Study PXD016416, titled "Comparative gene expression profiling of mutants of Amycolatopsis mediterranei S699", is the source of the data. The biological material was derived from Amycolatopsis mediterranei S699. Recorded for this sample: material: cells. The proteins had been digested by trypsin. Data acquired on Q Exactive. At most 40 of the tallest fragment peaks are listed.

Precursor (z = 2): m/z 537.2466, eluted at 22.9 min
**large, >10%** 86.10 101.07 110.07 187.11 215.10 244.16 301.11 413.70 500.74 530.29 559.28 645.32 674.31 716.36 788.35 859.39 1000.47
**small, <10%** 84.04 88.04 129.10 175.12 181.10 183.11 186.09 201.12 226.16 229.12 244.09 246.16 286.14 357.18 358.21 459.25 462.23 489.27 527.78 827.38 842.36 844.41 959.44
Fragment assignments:
y1 175.12
y2 246.16
y4 462.23
y5 559.28
y6 674.31
y7 788.35
y8 859.39
b2 215.10
b3 286.14
y8-17 842.36
a1 88.04
a2 187.11
int(AN) 186.09
int(AND) 301.11
immonium E-18 84.04
Candidate: DVANDPSEAR
Est. probability: 99%
Alternative assignments: n/a
Calculated monoisotopic mass: 1072.4785 Da; Mass error: +0.1 ppm; Share of listed intensity explained: 57%; Bonds covered: 7 of 9; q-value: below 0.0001; Neutral mass: 1072.479 Da; Residues whose order the peaks leave open: D1-V2, S7-E8
Probable second peptide in the scan: LDQADATNPK, charge 2, m/z 536.77; its peaks: b2 229.12, y2 244.16, b3 357.18, y3 358.21, y4 459.25, y5 530.29, y6 645.32, y7 716.36, y8 844.41, y9 959.44